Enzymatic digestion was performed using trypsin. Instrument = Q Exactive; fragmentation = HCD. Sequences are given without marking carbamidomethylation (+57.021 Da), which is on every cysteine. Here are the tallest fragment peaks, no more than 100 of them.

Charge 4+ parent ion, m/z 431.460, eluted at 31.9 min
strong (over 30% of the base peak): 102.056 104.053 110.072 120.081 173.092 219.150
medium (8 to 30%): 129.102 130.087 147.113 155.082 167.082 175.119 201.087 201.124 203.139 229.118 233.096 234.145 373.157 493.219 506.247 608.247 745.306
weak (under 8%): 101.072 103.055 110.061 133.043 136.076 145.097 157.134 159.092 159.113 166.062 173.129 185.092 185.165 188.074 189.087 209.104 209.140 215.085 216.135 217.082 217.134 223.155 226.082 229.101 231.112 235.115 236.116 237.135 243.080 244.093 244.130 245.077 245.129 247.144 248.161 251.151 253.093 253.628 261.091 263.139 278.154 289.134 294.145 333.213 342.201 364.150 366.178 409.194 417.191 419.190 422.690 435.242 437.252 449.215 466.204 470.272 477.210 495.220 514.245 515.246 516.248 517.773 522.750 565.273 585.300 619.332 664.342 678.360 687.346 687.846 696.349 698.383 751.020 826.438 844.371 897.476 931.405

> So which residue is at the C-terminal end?
It is lysine (K).

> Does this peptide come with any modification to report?
No modification to report.

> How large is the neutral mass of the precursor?
Computed: 1721.811 Da. Method: (m/z − 1.00728) × 4.

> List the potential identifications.
* AEMEDLHAQLDHVSK (99%)

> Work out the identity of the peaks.
101.072 immonium Q | 102.056 immonium E | 104.053 immonium M | 110.072 immonium H | 129.102 y1-H2O | 130.087 y1-NH3 | 147.113 y1 | 173.092 a2 | 201.087 b2 | 216.135 y2-H2O | 234.145 y2 | 333.213 y3 | 366.178 int DLH | 470.272 y4 | 495.220 int EDLH | 517.773 y9(2+) | 585.300 y5 | 687.346 y12-H2O(2+) | 687.846 y12-H2O(2+) 13C | 696.349 y12(2+) | 698.383 y6 | 826.438 y7 | 897.476 y8

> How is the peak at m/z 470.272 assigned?
The identity of the m/z 470.272 peak is y4: the last 4 residues (HVSK), charge 1+.

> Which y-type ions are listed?
y1, y2, y3, y4, y5, y6, y7, y8, y9 and y12.

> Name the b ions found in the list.
b2.

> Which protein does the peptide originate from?
Paramyosin (A0A1I8JI03), residues 1252 to 1266 (not unique: other genes encoding it, 3).